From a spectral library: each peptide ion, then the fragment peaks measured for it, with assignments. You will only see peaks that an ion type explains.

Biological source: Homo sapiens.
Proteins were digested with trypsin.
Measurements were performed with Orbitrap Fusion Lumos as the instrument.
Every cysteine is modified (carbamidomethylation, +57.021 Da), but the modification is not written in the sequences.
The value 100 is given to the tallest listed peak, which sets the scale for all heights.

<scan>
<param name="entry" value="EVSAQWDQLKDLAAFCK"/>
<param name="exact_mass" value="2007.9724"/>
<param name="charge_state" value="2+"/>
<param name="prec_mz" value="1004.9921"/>
<mz>159.08 201.12 229.12 287.14 298.14 307.14 316.15 369.18 386.20 430.17 454.21 497.24 515.25 525.25 596.28 683.31 709.37 747.88 824.40 890.93 891.44 952.49 995.98 996.49 1057.48 1065.57 1176.59 1185.57 1300.61 1308.66 1494.73</mz>
<intensity>15.6 38.8 17.8 27.8 25.6 100.0 16.6 29.9 24.6 14.8 56.2 15.3 19.4 50.0 33.8 13.3 28.4 13.3 36.9 26.0 32.4 44.3 29.2 42.8 20.9 27.9 17.4 15.8 14.7 56.4 54.2</intensity>
<annotation>"internal SA" "a2" "b2" "internal SAQ" "b3-H2O" "y2" "b3" "b4-H2O" "internal VSAQ" "internal QWD" "y3" "b5-H2O" "b5" "y4" "y5" "b6-H2O" "y6" "y12^2" "y7" "y15^2" "y15^2 iso1" "y8" "prec-H2O^2" "prec-NH3^2" "b9" "y9" "y10-NH3" "b10" "b11" "y11" "y12"</annotation>
</scan>
Estimated confidence: 99%

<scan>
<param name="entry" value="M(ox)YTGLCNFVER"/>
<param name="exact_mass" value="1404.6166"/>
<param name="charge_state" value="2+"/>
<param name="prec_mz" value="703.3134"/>
<mz>133.04 136.07 175.12 247.11 265.12 283.11 304.16 311.11 348.16 394.14 403.23 412.15 451.17 469.17 539.26 550.30 647.32 664.34 671.32 694.31 807.35 824.37 937.45 977.44 994.48 1077.51 1095.52</mz>
<intensity>3.1 5.3 18.9 20.2 2.3 66.3 12.4 45.7 7.6 2.7 10.6 13.1 2.8 2.9 4.4 10.2 2.8 18.6 7.2 4.1 3.6 57.6 18.7 2.9 99.1 9.2 100.0</intensity>
<annotation>"Imm-C(cam)" "Imm-Y" "y1" "b2-CH4SO" "internal YT" "a2" "y2" "b2" "b3-CH4SO" "b3-H2O" "y3" "b3" "b4-H2O" "b4" "y9-H2O^2" "y4" "y5-NH3" "y5" "prec-CH4SO^2" "prec-H2O^2" "y6-NH3" "y6" "y7" "y8-NH3" "y8" "y9-H2O" "y9"</annotation>
</scan>
Estimated confidence: 99%